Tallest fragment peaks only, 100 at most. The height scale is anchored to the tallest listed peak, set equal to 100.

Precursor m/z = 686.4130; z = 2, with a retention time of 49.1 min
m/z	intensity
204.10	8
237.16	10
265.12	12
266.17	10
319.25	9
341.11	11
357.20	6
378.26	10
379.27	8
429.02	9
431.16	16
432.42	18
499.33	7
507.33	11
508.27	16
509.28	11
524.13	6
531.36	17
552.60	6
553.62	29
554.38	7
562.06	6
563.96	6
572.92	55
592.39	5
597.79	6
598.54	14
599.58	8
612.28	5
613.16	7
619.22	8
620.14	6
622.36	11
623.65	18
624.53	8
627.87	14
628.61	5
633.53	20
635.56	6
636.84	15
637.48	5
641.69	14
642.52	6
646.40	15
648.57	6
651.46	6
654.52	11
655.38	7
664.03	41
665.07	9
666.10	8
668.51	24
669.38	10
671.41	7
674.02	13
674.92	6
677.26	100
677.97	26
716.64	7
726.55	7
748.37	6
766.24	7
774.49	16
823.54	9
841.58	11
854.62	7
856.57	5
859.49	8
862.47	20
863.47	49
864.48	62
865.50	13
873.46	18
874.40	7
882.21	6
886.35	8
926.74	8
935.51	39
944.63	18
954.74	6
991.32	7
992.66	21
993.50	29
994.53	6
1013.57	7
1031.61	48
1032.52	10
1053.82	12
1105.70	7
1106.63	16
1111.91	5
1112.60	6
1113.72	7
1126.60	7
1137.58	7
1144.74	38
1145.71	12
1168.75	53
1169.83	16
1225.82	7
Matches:
1) VKLSAVKDIVDGK (prob. 99%)
Modifications: none
Calculated monoisotopic mass: 1370.8133 Da
Precursor mass error: -1.4 ppm
Explained intensity: 38%
Cleavages seen: 12 of 12
From protein: Amidophosphoribosyltransferase (purF, P65831)
Residues: 338-350
Annotation: y2 +GK at 204.10, y3 +D at 319.25, y5 +IV at 531.36, y6 +D at 646.40, y7 +K at 774.49, y8 +V at 873.46, y9 +A at 944.63, y10 +S at 1031.61, y11 +L at 1144.74, y11^2 at 572.92, y12^2 +K at 636.84, b5 at 499.33, b6 +V at 598.54, b7 +K at 726.55, b8 +D at 841.58, b9 +I at 954.74, b10 +V at 1053.82, b11 +D at 1168.75, b12 +G at 1225.82, y8-NH3 at 856.57, y10-H2O at 1013.57, y11-H2O at 1126.60, b8-H2O at 823.54, p-H2O^2 at 677.26, y8 13C at 874.40, y10 13C at 1032.52, y11 13C at 1145.71, b11 13C at 1169.83

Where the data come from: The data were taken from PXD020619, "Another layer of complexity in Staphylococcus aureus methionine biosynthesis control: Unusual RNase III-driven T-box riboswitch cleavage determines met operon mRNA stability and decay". Sample origin: Staphylococcus aureus subsp. aureus str. Newman. Experimental condition: strain: Newman; material: cells; medium: chemically defined medium without methionine; treatment: methionine addition after methionine deprivation; dose: 10 mM methionine; time: 240 min after methionine addition; method: Orbitrap Elite, label-free. Digestion: trypsin. These are CID spectra. Fragment m/z values are accurate only to about 0.5.